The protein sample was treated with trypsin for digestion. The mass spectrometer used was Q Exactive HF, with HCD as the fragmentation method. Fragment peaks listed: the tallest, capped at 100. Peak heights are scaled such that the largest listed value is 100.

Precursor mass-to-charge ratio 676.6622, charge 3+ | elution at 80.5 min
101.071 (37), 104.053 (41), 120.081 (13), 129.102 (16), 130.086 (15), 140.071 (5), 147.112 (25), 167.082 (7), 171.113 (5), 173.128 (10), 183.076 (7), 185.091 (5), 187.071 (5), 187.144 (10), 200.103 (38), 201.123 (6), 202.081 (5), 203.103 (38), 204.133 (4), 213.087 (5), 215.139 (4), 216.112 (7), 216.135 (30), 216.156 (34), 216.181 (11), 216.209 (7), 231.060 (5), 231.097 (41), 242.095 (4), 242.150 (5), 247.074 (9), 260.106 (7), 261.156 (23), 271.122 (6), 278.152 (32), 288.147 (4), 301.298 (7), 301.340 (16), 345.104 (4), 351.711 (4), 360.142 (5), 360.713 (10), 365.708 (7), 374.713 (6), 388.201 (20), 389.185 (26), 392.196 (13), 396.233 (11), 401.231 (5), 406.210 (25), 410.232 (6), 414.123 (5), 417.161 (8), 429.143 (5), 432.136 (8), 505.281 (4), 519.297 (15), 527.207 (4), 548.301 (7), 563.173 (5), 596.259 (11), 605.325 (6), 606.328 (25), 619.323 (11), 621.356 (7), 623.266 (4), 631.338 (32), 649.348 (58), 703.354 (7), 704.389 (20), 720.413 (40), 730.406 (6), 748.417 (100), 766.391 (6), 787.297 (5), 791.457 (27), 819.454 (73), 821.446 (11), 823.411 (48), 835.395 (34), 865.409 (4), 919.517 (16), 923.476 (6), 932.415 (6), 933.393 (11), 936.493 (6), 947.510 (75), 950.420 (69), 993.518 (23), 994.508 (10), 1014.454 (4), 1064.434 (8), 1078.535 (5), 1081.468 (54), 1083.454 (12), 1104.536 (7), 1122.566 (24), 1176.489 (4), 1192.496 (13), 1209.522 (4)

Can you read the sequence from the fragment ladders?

Precursor neutral mass is 2026.965 Da (m/z 676.6622, charge state 3+).

The y series is read from the C-terminus and starts from water plus a proton (19.018):
y1 147.112: +128.094 = K
y2 278.152: +131.040 = M
y3 406.210: +128.058 = Q
y4 519.297: +113.087 = L/I
y5 606.328: +87.031 = S
y7 835.395: +229.067 = a gap that may be D + N (this step gives no order)
y8 950.420: +115.025 = D
y9 1081.468: +131.048 = M
y10 1209.522: +128.054 = Q
The whole peptide (MH+) lies 818.45 above the last y ion, matching a stretch of undetermined residues

b ladder, starting at 1.007 for a proton, read from the N-terminus:
b2 288.147: +287.140 = a gap that may be M + R, or T + W (this step gives no order)
b3 401.231: +113.084 = L/I
b4 548.301: +147.070 = F
b5 649.348: +101.047 = T
b6 748.417: +99.069 = V
b7 819.454: +71.037 = A
b8 947.510: +128.056 = Q

These singly charged ions give only part of the sequence: [gap 287.140]LFTVAQMD[gap 229.067]SLQMK. Each L may be isoleucine.

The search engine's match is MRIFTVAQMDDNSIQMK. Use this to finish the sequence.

MR weighs 287.142, for the gap of 287.140.
DN weighs 229.070, for the gap of 229.067.
Total: 2026.964 Da calculated, 2026.965 Da from the precursor.

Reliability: confident, 99%
Peak identities: 748.417 b6; 947.510 b8; 819.454 b7; 950.420 y8; 649.348 b5; 1081.468 y9; 104.053 M immonium; 200.103 internal AQ; 101.071 Q immonium; 835.395 y7; 631.338 b5-H2O; 278.152 y2; 791.457 a7; 389.185 y3-NH3; 147.112 y1; 606.328 y5; 406.210 y3; 388.201 y3-H2O; 919.517 a8; 129.102 y1-H2O; 519.297 y4; 130.086 y1-NH3; 120.081 F immonium; 1192.496 y10-NH3; 596.259 y10-H2O 2+; 933.393 y8-NH3; 247.074 internal MD; 432.136 internal DDNS; 1064.434 y9-NH3; 548.301 b4; 365.708 b6-H2O 2+; 260.106 internal QM; 621.356 a5; 932.415 y8-H2O; 410.232 b7 2+; 201.123 b3 2+; 271.122 b2-NH3; 730.406 b6-H2O; 374.713 b6 2+; 401.231 b3; 231.060 internal DD; 242.150 internal IQ; 171.113 internal VA; 202.081 internal NS; 288.147 b2; 1209.522 y10; 345.104 internal DDN
Probable co-eluting peptide: TEEGLGFNIMGGK/2 at m/z 676.83, with 204.133 y2; 231.097 b2; 261.156 y3; 360.142 b3; 392.196 y4; 417.161 b4; 505.281 y5; 619.323 y6; 766.391 y7; 823.411 y8; 936.493 y9; 993.518 y10; 1122.566 y11